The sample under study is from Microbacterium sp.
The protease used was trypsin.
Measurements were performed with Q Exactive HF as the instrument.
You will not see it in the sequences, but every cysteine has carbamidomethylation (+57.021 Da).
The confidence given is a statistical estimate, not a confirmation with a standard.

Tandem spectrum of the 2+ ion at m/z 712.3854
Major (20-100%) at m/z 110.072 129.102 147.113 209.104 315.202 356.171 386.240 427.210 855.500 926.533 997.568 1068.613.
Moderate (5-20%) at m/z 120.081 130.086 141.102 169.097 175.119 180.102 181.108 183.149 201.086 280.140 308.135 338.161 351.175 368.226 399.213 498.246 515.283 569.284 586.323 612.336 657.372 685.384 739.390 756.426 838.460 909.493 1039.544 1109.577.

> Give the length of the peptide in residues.
Peptide length = 15 residues.

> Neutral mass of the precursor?
Taking the proton mass 1.00728 off the m/z and then multiplying by 2 gives 1422.756 Da.

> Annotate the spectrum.
y(1) (147.113) | y(3) (315.202) | y(4) (386.240) | y(5) (515.283) | y(6) (586.323) | y(7) (685.384) | y(8) (756.426) | y(9) (855.500) | y(10) (926.533) | y(11) (997.568) | y(12) (1068.613) | b(3) (356.171) | b(4) (427.210) | b(5) (498.246) | b(6) (569.284) | b(8) (739.390) | b(9) (838.460) | b(10) (909.493) | b(12) (1109.577) | y(1)-18 (129.102) | y(1)-17 (130.086) | b(3)-18 (338.161) | a(4) (399.213) | int(AP-28) (141.102) | int(AP) (169.097) | int(AH-28) (181.108) | int(AE) (201.086) | int(AH) (209.104) | int(AHA) (280.140) | int(AHAA) (351.175) | imm H (110.072) | imm F (120.081)

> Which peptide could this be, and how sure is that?
* FAHAAAVAVAEAPAK (almost certain)

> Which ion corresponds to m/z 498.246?
m/z: 498.246 | Ion: b(5) | Description: the first 5 residues (FAHAA), charge 1+

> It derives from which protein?
Chromosomal replication initiator protein DnaA (dnaA, A0A2T7WTG4, Microbacterium testaceum), residues 154 to 168 (not unique: other genes encoding it, 1).

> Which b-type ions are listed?
b3, b4, b5, b6, b8, b9, b10 and b12.